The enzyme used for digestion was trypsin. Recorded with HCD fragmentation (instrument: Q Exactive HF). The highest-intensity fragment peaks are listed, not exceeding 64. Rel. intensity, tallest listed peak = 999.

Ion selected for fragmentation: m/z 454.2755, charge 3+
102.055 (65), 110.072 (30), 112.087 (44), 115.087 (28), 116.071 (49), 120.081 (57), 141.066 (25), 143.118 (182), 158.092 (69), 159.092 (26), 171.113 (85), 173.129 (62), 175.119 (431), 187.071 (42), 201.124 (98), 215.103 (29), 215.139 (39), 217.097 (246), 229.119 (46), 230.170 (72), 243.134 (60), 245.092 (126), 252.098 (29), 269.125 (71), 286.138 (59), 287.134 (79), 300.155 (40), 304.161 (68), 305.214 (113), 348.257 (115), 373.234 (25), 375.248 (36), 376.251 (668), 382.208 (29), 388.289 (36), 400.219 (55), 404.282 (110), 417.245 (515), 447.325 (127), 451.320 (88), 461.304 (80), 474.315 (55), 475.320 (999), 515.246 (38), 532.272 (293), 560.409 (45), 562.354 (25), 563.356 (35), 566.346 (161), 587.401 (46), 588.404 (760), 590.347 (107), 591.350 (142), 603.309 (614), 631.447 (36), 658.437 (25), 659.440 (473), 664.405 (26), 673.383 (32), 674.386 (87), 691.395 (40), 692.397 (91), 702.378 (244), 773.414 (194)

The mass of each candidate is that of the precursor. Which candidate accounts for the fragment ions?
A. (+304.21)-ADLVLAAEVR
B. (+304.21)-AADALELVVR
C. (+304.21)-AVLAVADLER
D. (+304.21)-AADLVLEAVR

Answer: C
b and y ions with a match: 2 for A, 2 for B, 11 for C and 2 for D.

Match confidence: confident, 99%
Interpreted peaks:
* 175.119 = y1
* 304.161 = y2
* 417.245 = y3
* 532.272 = y4
* 603.309 = y5
* 702.378 = y6
* 773.414 = y7
* 376.251 = b1
* 475.320 = b2
* 588.404 = b3
* 659.440 = b4
* 158.092 = y1-NH3
* 287.134 = y2-NH3
* 400.219 = y3-NH3
* 515.246 = y4-NH3
* 348.257 = a1
* 447.325 = a2
* 560.409 = a3
* 631.447 = a4
* 143.118 = int(AV-CO)
* 171.113 = int(AV)
* 187.071 = int(AD)
* 201.124 = int(DL-CO)
* 215.139 = int(LE-CO)
* 229.119 = int(DL)
* 243.134 = int(LE)
* 286.138 = int(VAD)
* 300.155 = int(ADL)
* 102.055 = immonium E
* 112.087 = immonium R-NH3
* 305.214 = intact tag